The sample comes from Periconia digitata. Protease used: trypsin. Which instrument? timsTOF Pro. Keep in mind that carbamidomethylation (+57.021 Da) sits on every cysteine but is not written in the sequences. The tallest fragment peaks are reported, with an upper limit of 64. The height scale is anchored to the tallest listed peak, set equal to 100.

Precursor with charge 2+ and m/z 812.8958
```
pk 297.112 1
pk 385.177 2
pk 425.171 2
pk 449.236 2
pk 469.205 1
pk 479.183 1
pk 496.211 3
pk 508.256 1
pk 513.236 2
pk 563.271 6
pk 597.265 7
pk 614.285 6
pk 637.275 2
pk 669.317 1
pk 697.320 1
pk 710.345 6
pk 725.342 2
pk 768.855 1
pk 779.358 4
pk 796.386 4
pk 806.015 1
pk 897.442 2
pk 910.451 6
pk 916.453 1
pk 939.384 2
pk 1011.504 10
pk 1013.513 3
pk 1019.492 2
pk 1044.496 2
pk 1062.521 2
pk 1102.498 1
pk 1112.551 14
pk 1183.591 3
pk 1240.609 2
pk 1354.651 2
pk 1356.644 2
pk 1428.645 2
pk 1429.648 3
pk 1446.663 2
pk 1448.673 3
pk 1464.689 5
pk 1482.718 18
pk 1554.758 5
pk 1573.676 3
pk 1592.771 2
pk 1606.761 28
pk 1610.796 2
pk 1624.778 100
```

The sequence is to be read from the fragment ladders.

The precursor m/z of 812.8958 at charge 2+ translates to a neutral mass of 1623.777 Da.

y series read C-terminus first; origin at water plus a proton (19.018):
y? 449.236: +430.218 = residues left unassigned
y? 563.271: +114.035 = maybe N, or G + G
y? 710.345: +147.074 = F
y? 910.451: +200.106 = a gap that fits L/I + S, or T + V (order open)
y? 1011.504: +101.053 = T
y? 1112.551: +101.047 = T
y? 1183.591: +71.040 = A
y? 1240.609: +57.018 = G
y? 1354.651: +114.042 = N
y? 1482.718: +128.067 = Q
Beyond the last y ion, up to the whole peptide (MH+): 142.07 = maybe A + A

Start at 1.007 (a proton) and follow the b series from the N-terminus:
b? 385.177: +384.170 = residues left unassigned
b? 513.236: +128.059 = a gap that fits Q, or A + G (order open)
b? 614.285: +101.049 = T
b? 1062.521: +448.236 = residues left unassigned

Sequence with mass gaps: <142.07>QNGATT<200.106>F<114.035><430.218>.

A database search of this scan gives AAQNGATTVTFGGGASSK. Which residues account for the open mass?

AA weighs 142.074, for the gap of 142.07.
VT weighs 200.116, for the gap of 200.106.
GG weighs 114.043, for the gap of 114.035.
GASSK weighs 430.218, for the gap of 430.218.
Calculated mass 1623.785 Da; observed 1623.777 Da.

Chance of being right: 0.99
Ion assignments:
  385.177 b4
  425.171 b5-NH3
  449.236 y5
  496.211 b6-NH3
  513.236 b6
  563.271 y7
  597.265 b7-NH3
  614.285 b7
  669.317 y15-NH3 2+
  697.320 b8-H2O
  710.345 y8
  768.855 y17-NH3 2+
  796.386 b9-H2O
  897.442 b10-H2O
  910.451 y10
  1011.504 y11
  1044.496 b11-H2O
  1062.521 b11
  1102.498 b12-NH3
  1112.551 y12
  1183.591 y13
  1240.609 y14
  1354.651 y15
  1464.689 y16-H2O
  1482.718 y16
  1624.778 parent